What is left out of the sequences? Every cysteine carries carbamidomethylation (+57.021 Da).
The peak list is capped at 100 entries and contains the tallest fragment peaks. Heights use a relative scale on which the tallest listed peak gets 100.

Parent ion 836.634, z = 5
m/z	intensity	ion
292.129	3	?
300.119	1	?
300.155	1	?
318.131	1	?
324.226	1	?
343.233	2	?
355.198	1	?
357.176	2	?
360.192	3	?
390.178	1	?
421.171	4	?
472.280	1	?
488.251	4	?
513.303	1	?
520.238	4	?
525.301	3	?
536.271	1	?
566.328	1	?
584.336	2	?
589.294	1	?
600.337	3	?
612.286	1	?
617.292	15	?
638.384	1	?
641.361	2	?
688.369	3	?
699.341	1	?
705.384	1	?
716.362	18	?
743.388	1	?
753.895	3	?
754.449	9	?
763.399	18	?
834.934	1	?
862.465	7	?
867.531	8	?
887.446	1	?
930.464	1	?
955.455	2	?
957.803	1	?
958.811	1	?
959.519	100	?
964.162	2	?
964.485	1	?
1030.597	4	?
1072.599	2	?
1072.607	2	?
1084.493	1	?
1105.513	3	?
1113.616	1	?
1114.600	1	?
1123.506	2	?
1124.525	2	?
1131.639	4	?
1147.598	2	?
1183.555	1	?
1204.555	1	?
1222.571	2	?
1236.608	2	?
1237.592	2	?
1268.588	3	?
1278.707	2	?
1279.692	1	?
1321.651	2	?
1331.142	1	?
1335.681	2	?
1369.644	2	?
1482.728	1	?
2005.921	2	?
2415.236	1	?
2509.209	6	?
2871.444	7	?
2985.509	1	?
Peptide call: not identified
Measured neutral mass: 4178.134 Da

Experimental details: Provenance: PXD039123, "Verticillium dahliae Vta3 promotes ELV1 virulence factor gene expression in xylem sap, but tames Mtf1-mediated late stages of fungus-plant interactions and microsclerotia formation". Sample organism: Verticillium dahliae JR2. The study examines how the transcription factor Vta3 of the tomato wilt fungus Verticillium dahliae controls virulence genes and the regulator Mtf1. For proteomics, GFP-Trap pull-downs from the wild type, a free-GFP strain and a Vta3-GFP strain tested whether Mtf1 co-purifies with Vta3. The sample: strain: JR2; material: mycelium; medium: potato dextrose medium; time: 5 days growth; extract: GFP-Trap pull-down eluate. The peptides result from digestion with trypsin. Measured on Q Exactive HF. Processing: isotope clusters collapsed and converted to charge 1; other peaks left as measured.